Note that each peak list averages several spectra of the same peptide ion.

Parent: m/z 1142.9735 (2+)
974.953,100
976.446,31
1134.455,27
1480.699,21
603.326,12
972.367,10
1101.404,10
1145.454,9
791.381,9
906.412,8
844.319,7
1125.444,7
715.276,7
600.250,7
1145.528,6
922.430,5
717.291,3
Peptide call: AAEAQEDEQEYDDGMDLDLK (fairly confident)
Formula: C93H141N23O42S
Order taken from the database: A1-E6, Y11-D12, G14-M15, D16-K20
Assignments:
  603.326 y5
  791.381 y7
  906.412 y8
  600.250 b6
  715.276 b7
  844.319 b8
  972.367 b9
  1101.404 b10
  1134.455 prec-NH3 2+

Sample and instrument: The biological source of the sample is Zea mays. Dissociation method: CID.